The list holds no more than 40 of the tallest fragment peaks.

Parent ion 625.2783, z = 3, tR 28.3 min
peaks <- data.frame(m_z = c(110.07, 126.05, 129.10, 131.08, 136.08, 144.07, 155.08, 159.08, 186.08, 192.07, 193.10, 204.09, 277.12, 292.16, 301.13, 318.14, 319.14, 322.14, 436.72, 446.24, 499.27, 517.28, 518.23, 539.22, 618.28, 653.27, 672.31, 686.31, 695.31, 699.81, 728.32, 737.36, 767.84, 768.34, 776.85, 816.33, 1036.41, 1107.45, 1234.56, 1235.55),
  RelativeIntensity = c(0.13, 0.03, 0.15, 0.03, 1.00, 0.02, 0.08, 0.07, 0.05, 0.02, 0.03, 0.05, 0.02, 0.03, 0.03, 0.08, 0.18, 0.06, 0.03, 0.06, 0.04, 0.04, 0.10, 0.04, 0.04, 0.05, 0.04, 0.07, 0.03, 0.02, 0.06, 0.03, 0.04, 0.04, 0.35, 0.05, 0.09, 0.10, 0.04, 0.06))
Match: TGYPGYKAGYYNGYHY 99%
Modified residues: none; Monoisotopic mass: 1872.8107 Da; Precursor mass error: +1.2 ppm; Matched intensity: 80%; Backbone bonds with an ion: 11 of 15; From protein: Prisilkin-39-like (LOC103518540, A0A1S3DIT0); Protein positions: 152-167; Species: Diaphorina citri; Neutral mass: 1872.813 Da
Peak identities: [(319.14, "y2"), (539.22, "y4"), (653.27, "y5"), (816.33, "y6"), (1036.41, "y8"), (1107.45, "y9"), (1235.55, "y10"), (618.28, "y10++"), (699.81, "y11++"), (728.32, "y12++"), (776.85, "y13++"), (518.23, "y13+++"), (159.08, "b2"), (322.14, "b3"), (301.13, "y2-H2O"), (768.34, "y13-NH3++"), (131.08, "a2"), (155.08, "PG internal"), (292.16, "YK internal"), (318.14, "GYP internal"), (446.24, "PGYK internal"), (517.28, "PGYKA internal"), (110.07, "H immonium"), (136.08, "Y immonium")]

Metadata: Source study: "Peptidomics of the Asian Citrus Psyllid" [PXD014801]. Sample species: Diaphorina citri. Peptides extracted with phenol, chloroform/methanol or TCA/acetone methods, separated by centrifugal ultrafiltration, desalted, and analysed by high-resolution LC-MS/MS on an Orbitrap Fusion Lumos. No protease was used to prepare these peptides. These spectra were measured on Orbitrap Fusion Lumos.